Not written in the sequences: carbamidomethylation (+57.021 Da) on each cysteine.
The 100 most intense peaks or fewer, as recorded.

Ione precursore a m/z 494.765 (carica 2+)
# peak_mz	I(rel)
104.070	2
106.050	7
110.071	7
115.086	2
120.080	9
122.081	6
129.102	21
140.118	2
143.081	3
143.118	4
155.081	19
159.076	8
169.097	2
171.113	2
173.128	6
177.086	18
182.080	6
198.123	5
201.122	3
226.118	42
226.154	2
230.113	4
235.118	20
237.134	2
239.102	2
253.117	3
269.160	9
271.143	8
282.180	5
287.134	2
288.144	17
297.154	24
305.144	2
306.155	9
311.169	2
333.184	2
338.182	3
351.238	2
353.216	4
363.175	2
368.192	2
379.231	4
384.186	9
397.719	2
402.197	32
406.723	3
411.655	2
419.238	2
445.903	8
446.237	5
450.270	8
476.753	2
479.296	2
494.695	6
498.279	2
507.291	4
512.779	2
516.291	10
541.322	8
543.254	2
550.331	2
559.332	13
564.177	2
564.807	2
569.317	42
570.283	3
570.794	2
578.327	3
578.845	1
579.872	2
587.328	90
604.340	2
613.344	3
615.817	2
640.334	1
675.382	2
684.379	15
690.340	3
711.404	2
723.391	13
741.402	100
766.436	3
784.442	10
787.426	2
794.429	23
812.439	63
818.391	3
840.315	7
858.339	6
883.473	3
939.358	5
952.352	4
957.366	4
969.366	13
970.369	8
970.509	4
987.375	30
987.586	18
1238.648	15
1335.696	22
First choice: HPAPLAPGAAS 99%
PTMs: none
Theoretical neutral mass: 987.5138 Da
Intensity explained: 67%
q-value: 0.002
From protein: Homeobox protein Hox-A13 (HOXA13, P31271)
Residues: 93-103
Neutral mass: 987.515 Da
Peak annotations:
b(8) 741.402
b(6) 587.328
b(9) 812.439
b(6)-H2O 569.317
internal-APG 226.118
y(5) 402.197
internal-APGA 297.154
b(9)-H2O 794.429
b(2) 235.118
internal-PG 155.081
y(2) 177.086
b(3)-H2O 288.144
b(7) 684.379
b(8)-H2O 723.391
a(6) 559.332
b(5) 516.291
a(9) 784.442
b(3) 306.155
y(5)-H2O 384.186
internal-PAPLA 450.270
y(2)-H2O 159.076
y(1) 106.050
immonium H 110.071
internal-APL 282.180
internal-PAPL 379.231
internal-APLA 353.216
internal-PLAPGA 507.291
y(3)-H2O 230.113
internal-AA 143.081
b(9)^2 406.723
b(10) 883.473
internal-AA-CO 115.086
b(5)-H2O 498.279
y(4) 305.144
b(9)-H2O^2 397.719
internal-PA 169.097
y(4)-H2O 287.134

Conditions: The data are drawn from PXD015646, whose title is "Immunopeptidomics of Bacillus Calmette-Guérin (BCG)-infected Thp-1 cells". PMA-differentiated THP-1 cells infected with BCG-GFP; lysis, immunoprecipitation with W6/32 (HLA class I), acid elution, RP-HPLC cleanup into two pooled fractions (odd/even); nanoLC-MS/MS on Orbitrap Fusion Lumos, HCD, searched with no enzyme specificity. The peptides were measured without protease digestion. MS used: Orbitrap Fusion Lumos.